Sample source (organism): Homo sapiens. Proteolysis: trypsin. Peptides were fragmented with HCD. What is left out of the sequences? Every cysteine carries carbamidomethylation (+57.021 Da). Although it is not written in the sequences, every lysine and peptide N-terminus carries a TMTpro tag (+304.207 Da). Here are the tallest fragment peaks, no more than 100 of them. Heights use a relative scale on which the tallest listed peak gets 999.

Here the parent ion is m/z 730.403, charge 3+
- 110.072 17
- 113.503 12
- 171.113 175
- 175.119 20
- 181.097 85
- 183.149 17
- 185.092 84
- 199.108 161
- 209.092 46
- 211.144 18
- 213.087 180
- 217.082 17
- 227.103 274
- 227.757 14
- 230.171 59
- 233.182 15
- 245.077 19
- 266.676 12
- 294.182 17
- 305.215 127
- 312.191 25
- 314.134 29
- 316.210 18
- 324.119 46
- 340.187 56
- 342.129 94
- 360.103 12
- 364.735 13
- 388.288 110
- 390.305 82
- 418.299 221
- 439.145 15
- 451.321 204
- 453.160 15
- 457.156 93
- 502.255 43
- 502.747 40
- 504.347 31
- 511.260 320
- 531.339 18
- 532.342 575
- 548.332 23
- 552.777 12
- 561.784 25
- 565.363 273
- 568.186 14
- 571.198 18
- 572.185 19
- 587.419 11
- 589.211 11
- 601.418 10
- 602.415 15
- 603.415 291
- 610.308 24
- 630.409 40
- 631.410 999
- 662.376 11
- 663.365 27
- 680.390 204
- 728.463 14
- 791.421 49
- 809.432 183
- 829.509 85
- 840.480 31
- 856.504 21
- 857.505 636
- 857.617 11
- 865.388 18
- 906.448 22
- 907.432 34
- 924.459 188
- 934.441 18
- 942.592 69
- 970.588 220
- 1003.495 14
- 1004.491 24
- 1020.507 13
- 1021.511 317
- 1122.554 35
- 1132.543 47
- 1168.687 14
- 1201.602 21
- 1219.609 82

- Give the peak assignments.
  171.11 [PT-CO internal], 181.10 [PT-H2O internal], 183.15 [LP-CO internal], 185.09 [PD-CO internal], 199.11 [PT internal], 209.09 [PE-H2O internal], 211.14 [LP internal], 213.09 [PD internal], 217.08 [DE-CO internal], 227.10 [PE internal], 245.08 [DE internal], 294.18 [LPT-H2O internal], 305.22 [cleaved tag], 312.19 [LPT internal], 314.13 [TPD internal], 324.12 [PDE-H2O internal], 340.19 [PEL internal], 342.13 [PDE internal], 360.10 [DED internal], 390.31 [a1], 418.30 [b1], 451.32 [y1], 457.16 [PDED internal], 502.26 [y6-H2O++], 502.75 [y6-NH3++], 504.35 [a2], 511.26 [y6++], 532.34 [b2], 548.33 [y2-NH3], 552.78 [y7-H2O++], 561.78 [y7++], 565.36 [y2], 571.20 [PDEDN internal], 603.42 [a3], 610.31 [y8++], 631.41 [b3], 662.38 [y3-H2O], 663.37 [y3-NH3], 680.39 [y3], 728.46 [b4], 791.42 [y4-H2O], 809.43 [y4], 829.51 [a5], 840.48 [b5-NH3], 857.51 [b5], 906.45 [y5-H2O], 907.43 [y5-NH3], 924.46 [y5], 942.59 [a6], 970.59 [b6], 1003.50 [y6-H2O], 1004.49 [y6-NH3], 1021.51 [y6], 1122.55 [y7], 1168.69 [b8], 1201.60 [y8-H2O], 1219.61 [y8]

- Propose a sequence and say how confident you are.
  INVPELPTPDEDNK, probability 99%

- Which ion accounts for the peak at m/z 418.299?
  Identity of m/z 418.299: b1 - the first residue (I), charge 1+.

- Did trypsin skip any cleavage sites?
  Missed sites: 0.